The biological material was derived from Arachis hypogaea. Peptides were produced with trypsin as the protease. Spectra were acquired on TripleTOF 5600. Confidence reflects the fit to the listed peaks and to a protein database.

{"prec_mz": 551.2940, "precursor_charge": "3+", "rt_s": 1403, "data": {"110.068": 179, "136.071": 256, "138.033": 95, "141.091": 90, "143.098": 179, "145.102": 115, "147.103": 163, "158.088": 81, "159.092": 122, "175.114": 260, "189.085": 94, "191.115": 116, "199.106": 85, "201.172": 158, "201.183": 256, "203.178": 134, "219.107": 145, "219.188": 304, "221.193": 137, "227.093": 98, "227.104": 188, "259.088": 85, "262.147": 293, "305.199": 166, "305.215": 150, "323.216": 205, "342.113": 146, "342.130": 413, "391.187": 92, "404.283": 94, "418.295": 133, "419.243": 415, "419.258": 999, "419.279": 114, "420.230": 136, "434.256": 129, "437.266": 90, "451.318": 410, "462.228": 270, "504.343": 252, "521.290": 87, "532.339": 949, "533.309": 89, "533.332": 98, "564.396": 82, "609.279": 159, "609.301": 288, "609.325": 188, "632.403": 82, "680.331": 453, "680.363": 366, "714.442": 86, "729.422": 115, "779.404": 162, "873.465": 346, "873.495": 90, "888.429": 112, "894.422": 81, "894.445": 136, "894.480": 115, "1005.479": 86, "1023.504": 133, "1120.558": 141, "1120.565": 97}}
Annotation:
y2 +SR: 262.147
y3 +E: 391.187
y4 +A: 462.228
y5 +F: 609.301
y6 +A: 680.331
y7 +V: 779.404
y8 +D: 894.422
b1 +(itraq8)-N: 419.258
b2 +I: 532.339
b5 +PED: 873.465
y9-H2O: 1005.479
a2: 504.343
internal PED: 342.130
Proposed peptides:
1) (itraq8)-NIPEDVAFAESR 99%
Formula: C65[13C]7H114N19[15N]O24; Theoretical neutral mass: 1650.8520 Da; Mass error: +4.9 ppm; Cleavages seen: 9 of 11; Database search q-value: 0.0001; Order not shown by the fragments: P3-E4, S11-R12